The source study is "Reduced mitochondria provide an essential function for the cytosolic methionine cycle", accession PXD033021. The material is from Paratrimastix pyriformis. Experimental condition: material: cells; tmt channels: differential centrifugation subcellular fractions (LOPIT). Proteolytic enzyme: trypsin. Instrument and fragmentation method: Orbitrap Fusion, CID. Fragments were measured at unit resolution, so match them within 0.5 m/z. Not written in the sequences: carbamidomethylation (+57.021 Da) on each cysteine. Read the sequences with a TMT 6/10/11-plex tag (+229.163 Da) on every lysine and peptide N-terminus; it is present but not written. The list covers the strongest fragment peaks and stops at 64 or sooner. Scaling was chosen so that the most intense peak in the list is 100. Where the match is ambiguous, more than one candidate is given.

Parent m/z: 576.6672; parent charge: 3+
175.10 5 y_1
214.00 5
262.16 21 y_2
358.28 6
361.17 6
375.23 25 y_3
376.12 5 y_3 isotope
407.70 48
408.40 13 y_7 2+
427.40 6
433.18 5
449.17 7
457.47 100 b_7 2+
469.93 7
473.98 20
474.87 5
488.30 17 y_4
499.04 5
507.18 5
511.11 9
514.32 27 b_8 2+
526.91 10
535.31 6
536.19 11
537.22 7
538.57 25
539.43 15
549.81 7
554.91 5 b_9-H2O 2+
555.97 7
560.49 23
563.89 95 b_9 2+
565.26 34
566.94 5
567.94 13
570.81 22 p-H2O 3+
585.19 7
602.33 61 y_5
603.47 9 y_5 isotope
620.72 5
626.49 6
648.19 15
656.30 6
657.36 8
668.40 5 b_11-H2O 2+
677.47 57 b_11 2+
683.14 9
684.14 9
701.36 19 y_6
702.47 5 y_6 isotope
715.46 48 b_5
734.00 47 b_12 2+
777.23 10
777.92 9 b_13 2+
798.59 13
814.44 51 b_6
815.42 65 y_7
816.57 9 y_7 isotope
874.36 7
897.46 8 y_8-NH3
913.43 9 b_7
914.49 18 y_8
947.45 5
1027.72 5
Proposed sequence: AEVGEVVNVNIISR
How sure: very high, 99%
PTMs: only the fixed ones
Theoretical neutral mass: 1726.9780 Da
Mass error: +1.0 ppm
Explained intensity: 65%
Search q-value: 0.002
Measured neutral mass: 1726.980 Da
Cleavage: one end was not made by the enzyme